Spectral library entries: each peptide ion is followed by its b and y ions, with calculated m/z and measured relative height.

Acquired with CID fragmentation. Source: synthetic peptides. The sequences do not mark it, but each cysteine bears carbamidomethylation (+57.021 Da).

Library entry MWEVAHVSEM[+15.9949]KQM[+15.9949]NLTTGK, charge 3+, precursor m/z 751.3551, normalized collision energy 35
mass_to_charge=260.160 height=2 assignment=y5^2;
mass_to_charge=305.182 height=2 assignment=y3;
mass_to_charge=317.182 height=1 assignment=y6^2;
mass_to_charge=318.127 height=15 assignment=b2;
mass_to_charge=406.230 height=7 assignment=y4;
mass_to_charge=427.205 height=3 assignment=b7^2;
mass_to_charge=447.170 height=18 assignment=b3;
mass_to_charge=454.729 height=6 assignment=y8^2;
mass_to_charge=519.314 height=7 assignment=y5;
mass_to_charge=535.242 height=5 assignment=b9^2;
mass_to_charge=546.238 height=10 assignment=b4;
mass_to_charge=592.294 height=15 assignment=y10^2;
mass_to_charge=608.760 height=6 assignment=b10^2;
mass_to_charge=617.275 height=11 assignment=b5;
mass_to_charge=633.357 height=16 assignment=y6;
mass_to_charge=656.815 height=17 assignment=y11^2;
mass_to_charge=672.807 height=12 assignment=b11^2;
mass_to_charge=700.331 height=28 assignment=y12^2;
mass_to_charge=736.837 height=46 assignment=b12^2;
mass_to_charge=754.334 height=3 assignment=b6;
mass_to_charge=780.392 height=16 assignment=y7;
mass_to_charge=810.354 height=9 assignment=b13^2;
mass_to_charge=818.395 height=49 assignment=y14^2;
mass_to_charge=853.914 height=59 assignment=y15^2;
mass_to_charge=867.376 height=6 assignment=b14^2;
mass_to_charge=903.448 height=57 assignment=y16^2;
mass_to_charge=908.451 height=20 assignment=y8;
mass_to_charge=923.918 height=8 assignment=b15^2;
mass_to_charge=940.435 height=8 assignment=b8;
mass_to_charge=967.969 height=100 assignment=y17^2;
mass_to_charge=1024.966 height=14 assignment=b17^2;
mass_to_charge=1036.546 height=7 assignment=y9;
mass_to_charge=1053.476 height=8 assignment=b18^2;
mass_to_charge=1061.009 height=49 assignment=y18^2;
mass_to_charge=1069.477 height=18 assignment=b9;
mass_to_charge=1183.581 height=2 assignment=y10;
mass_to_charge=1216.513 height=6 assignment=b10;
mass_to_charge=1312.624 height=3 assignment=y11;
mass_to_charge=1344.608 height=3 assignment=b11;
mass_to_charge=1399.656 height=5 assignment=y12;
mass_to_charge=1472.666 height=1 assignment=b12;
mass_to_charge=1498.724 height=1 assignment=y13;
mass_to_charge=1635.783 height=1 assignment=y14;
mass_to_charge=1805.888 height=1 assignment=y16

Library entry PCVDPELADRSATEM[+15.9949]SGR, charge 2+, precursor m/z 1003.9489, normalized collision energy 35
mass_to_charge=319.172 height=1 assignment=y3;
mass_to_charge=357.159 height=1 assignment=b3;
mass_to_charge=466.208 height=1 assignment=y4;
mass_to_charge=472.186 height=4 assignment=b4;
mass_to_charge=505.738 height=3 assignment=y9^2;
mass_to_charge=563.251 height=1 assignment=y10^2;
mass_to_charge=569.239 height=1 assignment=b5;
mass_to_charge=577.269 height=1 assignment=b10^2;
mass_to_charge=595.250 height=1 assignment=y5;
mass_to_charge=598.770 height=1 assignment=y11^2;
mass_to_charge=620.785 height=1 assignment=b11^2;
mass_to_charge=655.312 height=3 assignment=y12^2;
mass_to_charge=656.304 height=1 assignment=b12^2;
mass_to_charge=696.298 height=1 assignment=y6;
mass_to_charge=698.281 height=1 assignment=b6;
mass_to_charge=767.335 height=1 assignment=y7;
mass_to_charge=768.360 height=100 assignment=y14^2;
mass_to_charge=771.349 height=1 assignment=b14^2;
mass_to_charge=811.365 height=1 assignment=b7;
mass_to_charge=825.873 height=1 assignment=y15^2;
mass_to_charge=854.367 height=3 assignment=y8;
mass_to_charge=875.407 height=1 assignment=y16^2;
mass_to_charge=882.403 height=1 assignment=b8;
mass_to_charge=888.382 height=1 assignment=b16^2;
mass_to_charge=916.893 height=1 assignment=b17^2;
mass_to_charge=955.423 height=1 assignment=y17^2;
mass_to_charge=997.430 height=1 assignment=b9;
mass_to_charge=1010.468 height=2 assignment=y9;
mass_to_charge=1125.495 height=1 assignment=y10;
mass_to_charge=1153.531 height=1 assignment=b10;
mass_to_charge=1196.532 height=1 assignment=y11;
mass_to_charge=1240.563 height=1 assignment=b11;
mass_to_charge=1309.616 height=1 assignment=y12;
mass_to_charge=1311.600 height=1 assignment=b12;
mass_to_charge=1412.647 height=1 assignment=b13;
mass_to_charge=1438.659 height=1 assignment=y13;
mass_to_charge=1535.712 height=1 assignment=y14;
mass_to_charge=1541.690 height=4 assignment=b14;
mass_to_charge=1650.739 height=1 assignment=y15;
mass_to_charge=1688.725 height=1 assignment=b15;
mass_to_charge=1749.807 height=1 assignment=y16;
mass_to_charge=1775.757 height=1 assignment=b16;
mass_to_charge=1832.779 height=1 assignment=b17

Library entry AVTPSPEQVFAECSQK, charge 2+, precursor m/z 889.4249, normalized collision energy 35
mass_to_charge=272.160 height=1 assignment=b3;
mass_to_charge=275.171 height=1 assignment=y2;
mass_to_charge=362.203 height=1 assignment=y3;
mass_to_charge=456.245 height=1 assignment=b5;
mass_to_charge=522.234 height=4 assignment=y4;
mass_to_charge=553.298 height=1 assignment=b6;
mass_to_charge=613.280 height=1 assignment=y10^2;
mass_to_charge=651.277 height=4 assignment=y5;
mass_to_charge=661.806 height=8 assignment=y11^2;
mass_to_charge=682.341 height=1 assignment=b7;
mass_to_charge=705.322 height=2 assignment=y12^2;
mass_to_charge=722.314 height=6 assignment=y6;
mass_to_charge=753.848 height=100 assignment=y13^2;
mass_to_charge=804.372 height=54 assignment=y14^2;
mass_to_charge=810.399 height=1 assignment=b8;
mass_to_charge=853.906 height=1 assignment=y15^2;
mass_to_charge=869.382 height=8 assignment=y7;
mass_to_charge=909.468 height=3 assignment=b9;
mass_to_charge=968.451 height=2 assignment=y8;
mass_to_charge=1056.536 height=3 assignment=b10;
mass_to_charge=1096.509 height=2 assignment=y9;
mass_to_charge=1127.573 height=2 assignment=b11;
mass_to_charge=1225.552 height=1 assignment=y10;
mass_to_charge=1256.616 height=3 assignment=b12;
mass_to_charge=1322.604 height=10 assignment=y11;
mass_to_charge=1409.637 height=2 assignment=y12;
mass_to_charge=1416.646 height=1 assignment=b13;
mass_to_charge=1503.678 height=1 assignment=b14;
mass_to_charge=1506.689 height=8 assignment=y13;
mass_to_charge=1607.737 height=1 assignment=y14;
mass_to_charge=1631.737 height=1 assignment=b15

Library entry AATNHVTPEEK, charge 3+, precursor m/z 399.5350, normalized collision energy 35
mass_to_charge=143.081 height=10 assignment=b2;
mass_to_charge=147.113 height=1 assignment=y1;
mass_to_charge=244.129 height=1 assignment=b3;
mass_to_charge=248.119 height=1 assignment=b5^2;
mass_to_charge=251.629 height=7 assignment=y4^2;
mass_to_charge=276.155 height=17 assignment=y2;
mass_to_charge=297.653 height=4 assignment=b6^2;
mass_to_charge=348.177 height=5 assignment=b7^2;
mass_to_charge=351.687 height=4 assignment=y6^2;
mass_to_charge=358.172 height=1 assignment=b4;
mass_to_charge=396.704 height=1 assignment=b8^2;
mass_to_charge=420.217 height=4 assignment=y7^2;
mass_to_charge=461.225 height=8 assignment=b9^2;
mass_to_charge=477.238 height=11 assignment=y8^2;
mass_to_charge=495.231 height=2 assignment=b5;
mass_to_charge=502.251 height=16 assignment=y4;
mass_to_charge=527.762 height=100 assignment=y9^2;
mass_to_charge=563.280 height=26 assignment=y10^2;
mass_to_charge=594.299 height=1 assignment=b6;
mass_to_charge=603.298 height=9 assignment=y5;
mass_to_charge=695.347 height=2 assignment=b7;
mass_to_charge=702.367 height=1 assignment=y6;
mass_to_charge=839.426 height=1 assignment=y7

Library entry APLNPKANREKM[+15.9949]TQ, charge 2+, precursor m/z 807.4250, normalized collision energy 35
mass_to_charge=248.124 height=2 assignment=y2;
mass_to_charge=282.181 height=2 assignment=b3;
mass_to_charge=395.159 height=5 assignment=y3;
mass_to_charge=396.224 height=31 assignment=b4;
mass_to_charge=493.277 height=2 assignment=b5;
mass_to_charge=497.243 height=1 assignment=y8^2;
mass_to_charge=523.254 height=10 assignment=y4;
mass_to_charge=546.301 height=1 assignment=b10^2;
mass_to_charge=561.290 height=7 assignment=y9^2;
mass_to_charge=610.349 height=71 assignment=b11^2;
mass_to_charge=621.372 height=12 assignment=b6;
mass_to_charge=652.297 height=20 assignment=y5;
mass_to_charge=666.838 height=81 assignment=y11^2;
mass_to_charge=683.867 height=23 assignment=b12^2;
mass_to_charge=692.409 height=13 assignment=b7;
mass_to_charge=723.380 height=34 assignment=y12^2;
mass_to_charge=734.390 height=54 assignment=b13^2;
mass_to_charge=771.906 height=30 assignment=y13^2;
mass_to_charge=806.452 height=1 assignment=b8;
mass_to_charge=922.441 height=21 assignment=y7;
mass_to_charge=962.553 height=11 assignment=b9;
mass_to_charge=993.478 height=35 assignment=y8;
mass_to_charge=1091.596 height=23 assignment=b10;
mass_to_charge=1121.573 height=7 assignment=y9;
mass_to_charge=1218.626 height=100 assignment=y10;
mass_to_charge=1219.691 height=61 assignment=b11;
mass_to_charge=1332.669 height=18 assignment=y11;
mass_to_charge=1366.726 height=2 assignment=b12;
mass_to_charge=1445.753 height=6 assignment=y12;
mass_to_charge=1467.774 height=1 assignment=b13

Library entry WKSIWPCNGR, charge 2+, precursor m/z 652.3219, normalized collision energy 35
mass_to_charge=232.140 height=1 assignment=y2;
mass_to_charge=302.137 height=1 assignment=y5^2;
mass_to_charge=315.182 height=15 assignment=b2;
mass_to_charge=346.183 height=1 assignment=y3;
mass_to_charge=351.192 height=1 assignment=b5^2;
mass_to_charge=395.177 height=1 assignment=y6^2;
mass_to_charge=399.719 height=1 assignment=b6^2;
mass_to_charge=402.214 height=7 assignment=b3;
mass_to_charge=451.719 height=1 assignment=y7^2;
mass_to_charge=495.235 height=1 assignment=y8^2;
mass_to_charge=506.214 height=3 assignment=y4;
mass_to_charge=515.298 height=12 assignment=b4;
mass_to_charge=536.755 height=1 assignment=b8^2;
mass_to_charge=559.282 height=10 assignment=y9^2;
mass_to_charge=565.266 height=2 assignment=b9^2;
mass_to_charge=603.267 height=79 assignment=y5;
mass_to_charge=701.377 height=22 assignment=b5;
mass_to_charge=789.346 height=60 assignment=y6;
mass_to_charge=798.430 height=1 assignment=b6;
mass_to_charge=902.430 height=26 assignment=y7;
mass_to_charge=958.460 height=1 assignment=b7;
mass_to_charge=989.462 height=100 assignment=y8;
mass_to_charge=1072.503 height=1 assignment=b8;
mass_to_charge=1117.557 height=1 assignment=y9;
mass_to_charge=1129.525 height=1 assignment=b9